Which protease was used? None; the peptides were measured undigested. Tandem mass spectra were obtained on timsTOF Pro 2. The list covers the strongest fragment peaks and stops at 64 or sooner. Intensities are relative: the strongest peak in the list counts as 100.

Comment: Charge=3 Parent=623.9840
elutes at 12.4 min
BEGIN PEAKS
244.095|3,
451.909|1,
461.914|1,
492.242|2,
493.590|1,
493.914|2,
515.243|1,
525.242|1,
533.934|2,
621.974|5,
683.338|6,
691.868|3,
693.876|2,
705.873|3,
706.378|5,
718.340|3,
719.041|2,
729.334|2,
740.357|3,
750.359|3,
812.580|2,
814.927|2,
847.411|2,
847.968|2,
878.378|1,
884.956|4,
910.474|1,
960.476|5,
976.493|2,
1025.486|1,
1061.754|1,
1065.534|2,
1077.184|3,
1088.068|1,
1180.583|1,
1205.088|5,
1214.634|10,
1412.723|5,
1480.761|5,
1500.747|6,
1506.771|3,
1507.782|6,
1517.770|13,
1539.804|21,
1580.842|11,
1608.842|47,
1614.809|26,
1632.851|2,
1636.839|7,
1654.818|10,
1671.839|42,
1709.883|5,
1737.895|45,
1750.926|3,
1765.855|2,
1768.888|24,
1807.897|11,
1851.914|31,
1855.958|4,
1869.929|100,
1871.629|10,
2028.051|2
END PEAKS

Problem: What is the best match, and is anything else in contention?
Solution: TPGPPARAPDARPAGPVEN [99%]

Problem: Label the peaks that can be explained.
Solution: 515.243 (y5); 683.338 (y7); 910.474 (y9); 1025.486 (y10); 1517.770 (y15); 1614.809 (y16); 1671.839 (y17); 1768.888 (y18); 884.956 (y18(2+)); 960.476 (b10); 1412.723 (b15); 1608.842 (b17); 1737.895 (b18); 244.095 (y2-H2O); 1500.747 (y15-NH3); 1654.818 (y17-NH3); 1750.926 (y18-H2O); 1580.842 (a17); 1709.883 (a18); 1869.929 (p)